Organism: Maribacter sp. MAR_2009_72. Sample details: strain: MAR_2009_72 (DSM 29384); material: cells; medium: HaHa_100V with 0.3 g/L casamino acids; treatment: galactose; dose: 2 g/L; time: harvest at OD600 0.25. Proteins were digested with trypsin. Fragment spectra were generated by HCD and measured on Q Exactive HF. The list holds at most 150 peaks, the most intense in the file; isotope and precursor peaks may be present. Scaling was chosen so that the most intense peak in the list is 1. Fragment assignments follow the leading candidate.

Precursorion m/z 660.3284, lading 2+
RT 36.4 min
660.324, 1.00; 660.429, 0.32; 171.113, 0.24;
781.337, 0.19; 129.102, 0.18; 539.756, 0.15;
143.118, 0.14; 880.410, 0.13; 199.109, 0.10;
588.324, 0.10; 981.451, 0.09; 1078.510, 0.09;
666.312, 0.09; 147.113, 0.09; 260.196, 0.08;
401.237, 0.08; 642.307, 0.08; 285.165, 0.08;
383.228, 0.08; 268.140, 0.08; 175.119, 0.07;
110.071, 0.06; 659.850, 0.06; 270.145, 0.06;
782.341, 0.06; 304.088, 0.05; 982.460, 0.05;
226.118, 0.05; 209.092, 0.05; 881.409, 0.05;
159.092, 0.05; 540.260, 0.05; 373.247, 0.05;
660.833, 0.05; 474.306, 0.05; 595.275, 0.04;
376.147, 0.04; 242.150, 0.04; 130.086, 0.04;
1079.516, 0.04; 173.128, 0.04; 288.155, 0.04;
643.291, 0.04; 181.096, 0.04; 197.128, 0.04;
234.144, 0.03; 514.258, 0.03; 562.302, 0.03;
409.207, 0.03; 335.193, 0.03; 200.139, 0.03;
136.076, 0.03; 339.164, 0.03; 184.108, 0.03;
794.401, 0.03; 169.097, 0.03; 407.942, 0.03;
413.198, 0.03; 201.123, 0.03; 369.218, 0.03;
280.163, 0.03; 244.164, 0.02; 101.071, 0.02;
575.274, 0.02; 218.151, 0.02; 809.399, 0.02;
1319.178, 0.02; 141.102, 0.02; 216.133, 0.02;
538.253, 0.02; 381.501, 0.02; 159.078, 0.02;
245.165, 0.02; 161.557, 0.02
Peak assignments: y1+ +K at 147.11, y3+ +ST at 335.19, y5+ +ME at 595.28, y6+ +A at 666.31, y7+ +D at 781.34, y8+ +V at 880.41, y9+ +T at 981.45, y10+ +P at 1078.51, y10++ at 539.76, y11++ +A at 575.27, b2+ +GI at 171.11, b3+ +A at 242.15, y1-H2O+ at 129.10, y1-NH3+ at 130.09, a2+ at 143.12, internal APT at 270.15, internal IAPT at 383.23, y10++ isotope at 540.26, y7+ isotope at 782.34, y8+ isotope at 881.41, y9+ isotope at 982.46, y10+ isotope at 1079.52
What it could be: {"GIAPTVDAMESTK": 0.98}
Modifications: none
Elemental formula: C55H94N14O21S
Precursor mass error: -1.2 ppm
Bond coverage: 9 of 12
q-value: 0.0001
Observed mass: 1318.642 Da
Residues the ladder does not order: G1-I2, M9-E10, S11-T12